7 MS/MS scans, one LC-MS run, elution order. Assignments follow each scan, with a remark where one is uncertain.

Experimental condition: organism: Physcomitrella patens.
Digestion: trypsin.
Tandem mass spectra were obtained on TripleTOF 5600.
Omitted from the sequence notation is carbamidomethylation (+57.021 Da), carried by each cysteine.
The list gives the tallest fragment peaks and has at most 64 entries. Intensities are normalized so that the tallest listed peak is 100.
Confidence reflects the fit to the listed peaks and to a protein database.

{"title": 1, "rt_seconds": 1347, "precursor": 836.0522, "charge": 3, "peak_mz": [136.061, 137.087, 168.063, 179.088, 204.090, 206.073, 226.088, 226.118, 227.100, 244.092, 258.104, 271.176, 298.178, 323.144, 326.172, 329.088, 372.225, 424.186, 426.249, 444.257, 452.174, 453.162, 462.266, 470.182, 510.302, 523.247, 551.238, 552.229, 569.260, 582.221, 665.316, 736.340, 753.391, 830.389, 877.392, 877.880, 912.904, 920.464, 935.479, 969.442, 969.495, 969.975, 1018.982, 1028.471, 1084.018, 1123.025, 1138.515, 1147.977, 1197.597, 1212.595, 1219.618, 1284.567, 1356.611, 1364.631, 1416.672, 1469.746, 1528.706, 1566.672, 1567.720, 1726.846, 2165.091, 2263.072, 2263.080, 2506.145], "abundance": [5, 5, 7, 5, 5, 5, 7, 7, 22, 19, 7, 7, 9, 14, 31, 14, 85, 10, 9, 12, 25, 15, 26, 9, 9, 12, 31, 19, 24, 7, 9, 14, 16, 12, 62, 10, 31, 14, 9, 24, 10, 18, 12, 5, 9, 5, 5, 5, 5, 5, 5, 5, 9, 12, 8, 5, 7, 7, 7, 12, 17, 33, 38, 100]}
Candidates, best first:
- ENPEVLAGAESVQDEGS[Phospho]DKVPAGK (80%)
- ENPEVLAGAES[Phospho]VQDEGSDKVPAGK (10%)
Fragment assignments (top candidate): 226.118 = internal PAG, 244.092 = b_2, 326.172 = internal PEV, 372.225 = y_4, 452.174 = b_4-H2O, 453.162 = b_4-NH3, 470.182 = b_4, 551.238 = b_5-H2O, 552.229 = b_5-NH3, 569.260 = b_5, 665.316 = b_6-NH3, 736.340 = b_7-NH3, 753.391 = b_7, 830.389 = precursor-NH3+++, 877.392 = y_17++, 912.904 = y_18++, 920.464 = y_19-H3PO4++, 969.442 = y_19++, 969.495 = y_10-H3PO4, 969.975 = y_20-H3PO4++, 1018.982 = y_20++, 1123.025 = y_22-H2O++, 1212.595 = y_12-H3PO4, 1726.846 = y_18-H3PO4, 2165.091 = y_22-H3PO4, 2263.072 = y_22, 2506.145 = precursor

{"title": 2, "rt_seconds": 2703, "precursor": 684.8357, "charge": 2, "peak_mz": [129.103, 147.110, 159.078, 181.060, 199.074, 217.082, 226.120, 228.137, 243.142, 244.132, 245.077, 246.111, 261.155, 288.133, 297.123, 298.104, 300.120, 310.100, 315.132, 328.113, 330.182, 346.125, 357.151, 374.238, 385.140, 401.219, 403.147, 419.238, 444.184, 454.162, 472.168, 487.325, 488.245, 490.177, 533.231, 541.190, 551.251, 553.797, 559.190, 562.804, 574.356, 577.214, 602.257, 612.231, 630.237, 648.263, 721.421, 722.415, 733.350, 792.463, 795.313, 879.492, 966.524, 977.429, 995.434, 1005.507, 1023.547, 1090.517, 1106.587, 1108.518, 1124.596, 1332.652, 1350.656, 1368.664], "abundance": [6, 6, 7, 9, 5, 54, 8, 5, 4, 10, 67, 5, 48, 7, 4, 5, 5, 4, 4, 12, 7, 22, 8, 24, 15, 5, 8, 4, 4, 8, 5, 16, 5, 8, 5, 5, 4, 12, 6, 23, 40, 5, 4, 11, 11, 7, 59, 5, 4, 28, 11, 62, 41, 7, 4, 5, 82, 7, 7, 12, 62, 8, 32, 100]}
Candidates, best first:
- DETGSSAFSLINK (99%)
Molecular formula: C58H93N15O23; Error: -0.0 ppm; Order not shown by the fragments: D1-E2
Fragment assignments: 129.103 = y_1-H2O, 147.110 = y_1, 159.078 = internal TG, 217.082 = a_2, 228.137 = internal IN, 244.132 = y_2-NH3, 245.077 = b_2, 246.111 = internal TGS, 261.155 = y_2, 328.113 = b_3-H2O, 346.125 = b_3, 374.238 = y_3, 385.140 = b_4-H2O, 403.147 = b_4, 472.168 = b_5-H2O, 487.325 = y_4, 490.177 = b_5, 553.797 = y_11-H2O++, 562.804 = y_11++, 574.356 = y_5, 577.214 = b_6, 630.237 = b_7-H2O, 721.421 = y_6, 792.463 = y_7, 795.313 = b_8, 879.492 = y_8, 966.524 = y_9, 977.429 = b_10-H2O, 995.434 = b_10, 1023.547 = y_10, 1090.517 = b_11-H2O, 1106.587 = y_11-H2O, 1108.518 = b_11, 1124.596 = y_11, 1368.664 = precursor

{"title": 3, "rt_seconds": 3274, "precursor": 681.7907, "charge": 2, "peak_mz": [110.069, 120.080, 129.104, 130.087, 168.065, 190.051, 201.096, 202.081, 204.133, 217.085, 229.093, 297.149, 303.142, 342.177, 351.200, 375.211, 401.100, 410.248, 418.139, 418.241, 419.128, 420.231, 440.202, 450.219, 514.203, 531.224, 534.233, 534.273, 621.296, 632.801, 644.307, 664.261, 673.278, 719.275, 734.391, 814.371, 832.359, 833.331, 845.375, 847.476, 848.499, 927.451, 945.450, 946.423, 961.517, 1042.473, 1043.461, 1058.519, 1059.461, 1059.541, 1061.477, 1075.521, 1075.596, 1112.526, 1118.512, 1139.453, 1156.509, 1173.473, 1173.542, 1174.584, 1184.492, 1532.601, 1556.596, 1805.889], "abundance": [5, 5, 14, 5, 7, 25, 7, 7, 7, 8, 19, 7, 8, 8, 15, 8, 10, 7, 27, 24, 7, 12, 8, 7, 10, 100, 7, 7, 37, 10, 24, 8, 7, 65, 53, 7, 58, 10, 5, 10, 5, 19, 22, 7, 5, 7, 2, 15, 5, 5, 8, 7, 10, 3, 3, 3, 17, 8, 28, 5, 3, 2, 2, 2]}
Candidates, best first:
- [Acetyl]-M[Oxidation]NNLLSNS[Phospho]FGK (99%)
Molecular formula: C54H88N15O22PS; Error: -1.3 ppm; Order not shown by the fragments: S6-N7, G10-K11
Fragment assignments: 120.080 = Imm-F, 129.104 = y_1-H2O, 130.087 = y_1-NH3, 190.051 = b_1, 201.096 = internal NN-CO, 202.081 = internal SN, 204.133 = y_2, 229.093 = internal NN, 342.177 = internal NNL, 351.200 = y_3, 418.139 = b_3, 420.231 = y_4-H3PO4, 514.203 = b_4-NH3, 531.224 = b_4, 534.273 = y_5-H3PO4, 621.296 = y_6-H3PO4, 632.801 = precursor-H3PO4++, 644.307 = b_5, 673.278 = precursor-NH3++, 719.275 = y_6, 734.391 = y_7-H3PO4, 832.359 = y_7, 845.375 = b_7, 847.476 = y_8-H3PO4, 927.451 = y_8-H2O, 945.450 = y_8, 961.517 = y_9-H3PO4, 1042.473 = y_9-NH3, 1061.477 = b_9-H3PO4, 1118.512 = b_10-H3PO4, 1156.509 = y_10-NH3, 1173.542 = y_10

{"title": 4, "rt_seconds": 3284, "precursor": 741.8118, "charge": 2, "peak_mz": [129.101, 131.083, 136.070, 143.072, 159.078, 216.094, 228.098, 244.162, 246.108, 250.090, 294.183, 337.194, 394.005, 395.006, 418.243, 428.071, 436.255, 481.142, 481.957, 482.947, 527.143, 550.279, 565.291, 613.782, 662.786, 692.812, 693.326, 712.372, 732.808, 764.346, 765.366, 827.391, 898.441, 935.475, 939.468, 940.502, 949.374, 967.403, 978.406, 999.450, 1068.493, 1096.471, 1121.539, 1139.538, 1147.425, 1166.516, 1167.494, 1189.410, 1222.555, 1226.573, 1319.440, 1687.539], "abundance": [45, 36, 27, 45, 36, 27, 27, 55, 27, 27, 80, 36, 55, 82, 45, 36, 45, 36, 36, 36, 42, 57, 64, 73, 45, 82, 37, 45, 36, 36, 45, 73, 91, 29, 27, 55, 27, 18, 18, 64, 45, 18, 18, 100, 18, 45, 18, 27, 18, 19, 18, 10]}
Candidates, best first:
- SASAS[Phospho]TADFEAAFK (95%)
- SASAST[Phospho]ADFEAAFK (5%)
Molecular formula: C61H92N15O26P; Error: +1.0 ppm; Order not shown by the fragments: S1-A2, A4-T6, F13-K14
Fragment assignments (top candidate): 131.083 = a_2, 159.078 = b_2, 228.098 = b_3-H2O, 246.108 = b_3, 294.183 = y_2, 436.255 = y_4, 565.291 = y_5, 613.782 = y_12-H3PO4++, 662.786 = y_12++, 692.812 = precursor-H3PO4++, 712.372 = y_6, 732.808 = precursor-H2O++, 827.391 = y_7, 898.441 = y_8, 949.374 = b_10-H3PO4, 1068.493 = y_10-H3PO4, 1139.538 = y_11-H3PO4, 1226.573 = y_12-H3PO4

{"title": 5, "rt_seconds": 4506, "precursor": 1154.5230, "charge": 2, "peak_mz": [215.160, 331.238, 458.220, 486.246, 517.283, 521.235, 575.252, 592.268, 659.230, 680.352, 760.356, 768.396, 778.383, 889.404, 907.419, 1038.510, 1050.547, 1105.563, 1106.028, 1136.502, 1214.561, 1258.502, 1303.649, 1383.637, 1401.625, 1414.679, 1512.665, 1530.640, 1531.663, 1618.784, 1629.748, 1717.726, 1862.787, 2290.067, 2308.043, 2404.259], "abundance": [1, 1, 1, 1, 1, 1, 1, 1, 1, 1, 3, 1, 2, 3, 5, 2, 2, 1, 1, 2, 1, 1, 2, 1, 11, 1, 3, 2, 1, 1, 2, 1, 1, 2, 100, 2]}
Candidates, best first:
- FGASSAASVEPSS[Phospho]PVSSYADALK (70%)
- FGASSAASVEPS[Phospho]SPVSSYADALK (20%)
Fragment assignments (top candidate): 331.238 = y_3, 521.235 = b_6, 592.268 = b_7, 680.352 = y_6, 760.356 = b_9-H2O, 778.383 = b_9, 889.404 = b_10-H2O, 907.419 = b_10, 1050.547 = y_10, 1258.502 = b_13, 1303.649 = y_13-H3PO4, 1383.637 = y_13-H2O, 1401.625 = y_13, 1512.665 = y_14-H2O, 1618.784 = y_16-H3PO4, 1629.748 = y_15, 1862.787 = b_19, 2308.043 = precursor

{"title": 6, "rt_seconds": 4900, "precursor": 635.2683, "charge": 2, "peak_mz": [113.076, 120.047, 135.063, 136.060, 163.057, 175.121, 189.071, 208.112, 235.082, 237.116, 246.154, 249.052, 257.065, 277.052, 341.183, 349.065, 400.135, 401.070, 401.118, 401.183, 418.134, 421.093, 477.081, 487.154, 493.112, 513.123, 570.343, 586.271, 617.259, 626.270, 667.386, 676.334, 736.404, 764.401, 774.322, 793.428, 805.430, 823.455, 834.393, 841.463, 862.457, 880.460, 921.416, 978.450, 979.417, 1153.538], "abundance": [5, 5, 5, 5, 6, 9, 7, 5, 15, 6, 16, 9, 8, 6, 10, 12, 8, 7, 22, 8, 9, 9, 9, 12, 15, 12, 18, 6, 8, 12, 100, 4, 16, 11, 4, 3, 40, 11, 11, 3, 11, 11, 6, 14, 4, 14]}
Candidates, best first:
- GSM[Oxidation]GSS[Phospho]PPNLAR (98%)
Molecular formula: C47H81N16O21PS; Error: -0.0 ppm; Order not shown by the fragments: G1-M3, P8-L10
Fragment assignments: 175.121 = y_1, 246.154 = y_2, 418.134 = b_5-H2O, 570.343 = y_5, 586.271 = precursor-H3PO4++, 626.270 = precursor-H2O++, 667.386 = y_6, 736.404 = y_7-H3PO4, 823.455 = y_8-H3PO4, 834.393 = y_7, 880.460 = y_9-H3PO4, 921.416 = y_8, 978.450 = y_9

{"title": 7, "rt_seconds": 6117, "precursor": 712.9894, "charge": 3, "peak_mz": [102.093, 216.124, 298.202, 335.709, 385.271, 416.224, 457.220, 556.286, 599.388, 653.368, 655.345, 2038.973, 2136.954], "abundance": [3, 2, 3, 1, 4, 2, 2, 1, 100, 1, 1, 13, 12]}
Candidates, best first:
- ARNDVVES[Phospho]EEEEPEIRR (90%)
Molecular formula: C83H138N27O37P; Error: -1.0 ppm; Order not shown by the fragments: A1-D4, E7-E12, P13-R17
Fragment assignments: 335.709 = y_5++, 457.220 = b_4, 556.286 = b_5, 653.368 = y_5-NH3, 655.345 = b_6, 2136.954 = precursor